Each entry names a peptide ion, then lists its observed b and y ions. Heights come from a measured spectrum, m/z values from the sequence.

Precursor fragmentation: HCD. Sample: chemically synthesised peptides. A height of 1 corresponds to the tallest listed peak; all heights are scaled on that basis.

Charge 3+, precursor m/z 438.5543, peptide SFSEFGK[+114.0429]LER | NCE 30
175.119[0.31] (y1);
209.126[0.02] (y3^2);
235.108[0.38] (b2);
304.162[0.36] (y2);
322.140[0.06] (b3);
330.195[0.11] (y4^2);
358.706[0.08] (y5^2);
417.246[0.77] (y3);
432.240[0.64] (y6^2);
451.182[0.02] (b4);
496.762[0.02] (y7^2);
540.278[0.12] (y8^2);
613.812[0.02] (y9^2);
659.383[0.35] (y4);
716.405[1.00] (y5);
863.473[0.99] (y6);
992.516[0.05] (y7);
1079.548[0.03] (y8)

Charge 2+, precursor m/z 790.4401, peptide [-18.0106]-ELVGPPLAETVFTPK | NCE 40
147.113[0.26] (y1);
225.123[0.04] (b2);
244.166[1.00] (y2);
324.192[0.41] (b3);
345.213[0.35] (y3);
381.213[0.40] (b4);
411.224[0.21] (y7^2);
478.266[0.13] (b5);
492.282[0.15] (y4);
551.811[0.09] (y10^2);
575.319[0.03] (b6);
600.337[0.25] (y11^2);
692.398[0.14] (y6);
759.440[0.03] (b8);
821.440[0.12] (y7);
892.477[0.33] (y8);
1005.562[0.15] (y9);
1102.614[0.48] (y10);
1199.667[0.07] (y11);
1256.688[0.04] (y12)

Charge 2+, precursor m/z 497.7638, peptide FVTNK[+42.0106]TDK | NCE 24
147.113[0.02] (y1);
247.144[0.26] (b2);
262.140[0.01] (y2);
348.192[0.02] (b3);
363.187[0.03] (y3);
374.695[0.05] (y6^2);
424.230[0.02] (y7^2);
533.293[0.03] (y4);
647.336[0.08] (y5);
748.384[1.00] (y6);
847.452[0.07] (y7)

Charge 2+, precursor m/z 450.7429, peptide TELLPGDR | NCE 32
175.119[0.22] (y1);
222.614[0.08] (y4^2);
231.098[0.83] (b2);
344.182[0.28] (b3);
347.167[0.03] (y3);
444.220[1.00] (y4);
557.304[0.32] (y5);
670.388[0.62] (y6);
799.431[0.04] (y7)

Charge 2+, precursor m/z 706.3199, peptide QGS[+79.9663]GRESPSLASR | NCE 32
175.119[0.32] (y1);
262.151[0.08] (y2);
333.188[0.11] (y3);
446.272[0.05] (y4);
501.770[0.08] (y9^2);
530.281[1.00] (y10^2);
613.780[0.13] (y11^2);
630.357[0.36] (y6);
717.389[0.31] (y7);
846.432[0.29] (y8)

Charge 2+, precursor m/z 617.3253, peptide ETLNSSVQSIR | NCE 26
175.119[0.20] (y1);
231.098[0.23] (b2);
288.203[0.09] (y2);
344.182[0.06] (b3);
375.235[0.44] (y3);
445.738[0.08] (y8^2);
458.225[0.09] (b4);
502.280[0.24] (y9^2);
503.294[0.57] (y4);
545.257[0.06] (b5);
552.804[0.03] (y10^2);
602.362[0.44] (y5);
632.289[0.02] (b6);
689.394[0.74] (y6);
731.357[0.02] (b7);
776.426[0.96] (y7);
859.416[0.02] (b8);
890.469[1.00] (y8);
1003.553[0.38] (y9)